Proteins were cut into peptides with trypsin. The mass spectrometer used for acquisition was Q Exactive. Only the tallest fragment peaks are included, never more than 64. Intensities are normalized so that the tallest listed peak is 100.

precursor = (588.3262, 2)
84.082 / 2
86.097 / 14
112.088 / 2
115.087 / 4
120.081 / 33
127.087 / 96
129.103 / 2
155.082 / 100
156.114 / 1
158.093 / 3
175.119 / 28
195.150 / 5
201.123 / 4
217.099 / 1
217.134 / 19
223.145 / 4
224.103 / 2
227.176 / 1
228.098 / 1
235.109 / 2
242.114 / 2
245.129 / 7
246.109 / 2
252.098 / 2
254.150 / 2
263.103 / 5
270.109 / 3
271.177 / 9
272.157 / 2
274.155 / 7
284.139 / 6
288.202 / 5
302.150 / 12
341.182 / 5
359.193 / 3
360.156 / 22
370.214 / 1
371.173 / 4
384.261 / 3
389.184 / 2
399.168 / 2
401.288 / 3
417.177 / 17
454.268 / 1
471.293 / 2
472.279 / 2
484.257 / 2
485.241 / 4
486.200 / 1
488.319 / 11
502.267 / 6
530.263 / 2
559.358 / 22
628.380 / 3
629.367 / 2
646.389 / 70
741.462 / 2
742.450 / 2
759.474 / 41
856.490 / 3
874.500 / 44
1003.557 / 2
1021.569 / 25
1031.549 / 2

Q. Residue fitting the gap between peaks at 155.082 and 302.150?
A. A residue mass of 147.068, that of phenylalanine (F), matches the observed gap of 147.068.

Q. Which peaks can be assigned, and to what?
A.
175.119  y1
288.202  y2
401.288  y3
488.319  y4
559.358  y5
646.389  y6
759.474  y7
874.500  y8
1021.569  y9
155.082  b2
302.150  b3
417.177  b4
530.263  b5
158.093  y1-NH3
271.177  y2-NH3
384.261  y3-NH3
471.293  y4-NH3
628.380  y6-H2O
629.367  y6-NH3
741.462  y7-H2O
742.450  y7-NH3
856.490  y8-H2O
1003.557  y9-H2O
284.139  b3-H2O
399.168  b4-H2O
127.087  a2
274.155  a3
389.184  a4
502.267  a5
201.123  int(LS)
217.134  int(PF-CO)
227.176  int(LL)
228.098  int(SAS-H2O)
235.109  int(FD-CO)
245.129  int(PF)
246.109  int(SAS)
263.103  int(FD)
359.193  int(LSAS)
360.156  int(PFD)
86.097  Imm-L/I
112.088  Imm-R-NH3
120.081  Imm-F

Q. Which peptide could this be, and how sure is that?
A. GPFDLSASLLR
Assignment confidence: very strong

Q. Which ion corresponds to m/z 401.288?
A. Peak at m/z 401.288, assigned y3: the last 3 residues (LLR), charge 1+.